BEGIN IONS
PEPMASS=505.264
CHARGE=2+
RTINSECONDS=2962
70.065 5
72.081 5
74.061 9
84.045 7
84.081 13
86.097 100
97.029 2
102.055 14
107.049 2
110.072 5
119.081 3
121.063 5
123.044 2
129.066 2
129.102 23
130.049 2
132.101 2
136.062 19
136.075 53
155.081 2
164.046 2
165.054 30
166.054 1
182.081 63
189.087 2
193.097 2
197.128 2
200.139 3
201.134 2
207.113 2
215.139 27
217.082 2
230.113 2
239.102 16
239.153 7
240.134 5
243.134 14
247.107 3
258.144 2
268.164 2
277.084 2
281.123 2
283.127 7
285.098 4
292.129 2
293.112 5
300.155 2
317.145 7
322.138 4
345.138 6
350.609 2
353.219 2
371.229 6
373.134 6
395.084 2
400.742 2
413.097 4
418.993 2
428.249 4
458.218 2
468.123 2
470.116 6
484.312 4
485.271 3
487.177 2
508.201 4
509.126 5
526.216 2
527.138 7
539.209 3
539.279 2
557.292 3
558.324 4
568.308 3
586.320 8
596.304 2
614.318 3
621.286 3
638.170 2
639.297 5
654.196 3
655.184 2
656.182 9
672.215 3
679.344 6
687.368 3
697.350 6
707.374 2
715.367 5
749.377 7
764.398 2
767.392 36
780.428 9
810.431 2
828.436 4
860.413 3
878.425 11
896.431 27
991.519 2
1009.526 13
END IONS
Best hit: IEKIGEGTY (tentative); alternatively LEKLGEGTY (doubtful); alternatively LEKIGEGTY (doubtful)
Measured neutral mass: 1008.513 Da
Annotated peaks (best match): immonium T at 74.061; immonium E-H2O at 84.045; immonium K-NH3 at 84.081; immonium L/I at 86.097; immonium E at 102.055; immonium Y at 136.075; y1 at 182.081; a2 at 215.139; int. EK-H2O at 240.134; b2 at 243.134; int. EK at 258.144; y2 at 283.127; int. IGE at 300.155; y3-H2O at 322.138; int. GEGT at 345.138; b3-H2O at 353.219; b3 at 371.229; int. EKIG at 428.249; b4 at 484.312; y5-H2O at 508.201; y5 at 526.216; y6-H2O at 621.286; y6 at 639.297; y7-H2O at 749.377; y7 at 767.392; b8-H2O at 810.431; b8 at 828.436; y8-H2O at 878.425; y8 at 896.431

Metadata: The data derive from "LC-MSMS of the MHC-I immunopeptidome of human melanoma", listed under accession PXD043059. Material from Homo sapiens was analysed. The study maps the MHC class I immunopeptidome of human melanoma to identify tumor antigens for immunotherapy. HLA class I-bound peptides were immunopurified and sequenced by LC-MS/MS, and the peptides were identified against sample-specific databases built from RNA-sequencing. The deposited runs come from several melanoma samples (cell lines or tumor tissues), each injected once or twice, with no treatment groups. Conditions of this sample: extract: MHC class I immunoprecipitated peptides. Digestion protocol: none (no protease). Acquisition instrument: orbitrap.